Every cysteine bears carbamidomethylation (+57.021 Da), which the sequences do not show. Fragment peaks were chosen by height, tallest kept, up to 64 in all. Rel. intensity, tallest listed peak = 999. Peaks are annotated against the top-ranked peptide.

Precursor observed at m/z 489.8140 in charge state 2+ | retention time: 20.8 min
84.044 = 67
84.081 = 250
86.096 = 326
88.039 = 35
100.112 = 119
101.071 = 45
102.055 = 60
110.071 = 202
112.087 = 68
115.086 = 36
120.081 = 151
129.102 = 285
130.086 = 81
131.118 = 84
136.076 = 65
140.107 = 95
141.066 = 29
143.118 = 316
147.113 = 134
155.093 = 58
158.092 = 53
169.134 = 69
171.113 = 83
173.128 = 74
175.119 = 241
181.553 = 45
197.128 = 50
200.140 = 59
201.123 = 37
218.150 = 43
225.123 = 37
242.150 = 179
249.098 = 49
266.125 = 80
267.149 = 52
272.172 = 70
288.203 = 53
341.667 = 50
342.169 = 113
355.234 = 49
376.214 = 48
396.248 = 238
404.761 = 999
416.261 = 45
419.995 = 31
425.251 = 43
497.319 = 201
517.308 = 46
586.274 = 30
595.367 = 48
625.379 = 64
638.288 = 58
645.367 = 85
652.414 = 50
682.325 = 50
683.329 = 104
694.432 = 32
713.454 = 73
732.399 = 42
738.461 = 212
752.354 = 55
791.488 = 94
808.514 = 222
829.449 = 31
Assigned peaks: 175.119 [y1 +R], 272.172 [y2 +P], 808.514 [y6], 404.761 [y6^2], 171.113 [b2 +AV], 158.092 [y1-NH3], 595.367 [y4-NH3], 694.432 [y5-NH3], 791.488 [y6-NH3], 396.248 [y6-NH3^2], 143.118 [a2], 112.087 [Imm-R-NH3]
First choice: AVPVK[+56.0262]RPR [25%]
Neutral mass: 977.613 Da

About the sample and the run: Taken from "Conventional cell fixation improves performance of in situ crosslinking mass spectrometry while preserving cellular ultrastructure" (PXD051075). Organisms in this study: Escherichia coli and Homo sapiens. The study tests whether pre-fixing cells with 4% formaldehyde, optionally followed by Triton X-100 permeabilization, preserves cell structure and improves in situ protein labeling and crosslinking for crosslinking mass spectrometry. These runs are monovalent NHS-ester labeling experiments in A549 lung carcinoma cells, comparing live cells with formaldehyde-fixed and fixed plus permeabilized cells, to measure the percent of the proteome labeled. For digestion, trypsin was used. The instrument was Orbitrap Eclipse, and the fragmentation method was HCD.